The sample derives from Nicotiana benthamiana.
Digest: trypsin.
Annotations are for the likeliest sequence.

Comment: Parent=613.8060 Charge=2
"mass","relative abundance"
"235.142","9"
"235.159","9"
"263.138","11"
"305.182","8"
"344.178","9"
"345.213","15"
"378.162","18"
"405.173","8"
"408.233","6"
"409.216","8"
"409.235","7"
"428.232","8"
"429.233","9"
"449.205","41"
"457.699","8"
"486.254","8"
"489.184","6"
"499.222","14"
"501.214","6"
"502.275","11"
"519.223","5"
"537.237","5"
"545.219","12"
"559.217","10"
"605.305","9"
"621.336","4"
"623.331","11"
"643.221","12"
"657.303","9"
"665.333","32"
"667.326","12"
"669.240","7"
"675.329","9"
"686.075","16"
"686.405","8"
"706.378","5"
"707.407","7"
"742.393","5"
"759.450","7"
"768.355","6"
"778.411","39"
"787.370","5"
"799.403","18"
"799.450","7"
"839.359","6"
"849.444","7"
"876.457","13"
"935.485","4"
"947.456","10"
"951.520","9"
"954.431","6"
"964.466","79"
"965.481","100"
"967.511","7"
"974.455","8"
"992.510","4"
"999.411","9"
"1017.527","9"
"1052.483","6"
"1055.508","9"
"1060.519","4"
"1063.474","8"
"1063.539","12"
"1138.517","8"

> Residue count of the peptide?
It contains 10 residues.

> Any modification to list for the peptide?
Negative.

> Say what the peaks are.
{"a2": 235.14, "b2": 263.14, "b3": 378.16, "int. QEF": 405.17, "b4": 449.21, "p-17^2": 605.31, "y5": 665.33, "y6": 778.41, "y7": 849.44, "y8-17": 947.46, "y8": 964.47, "b9-17": 1063.47, "y9": 1063.54}

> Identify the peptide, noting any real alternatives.
YVDAIQEFNK - 0.99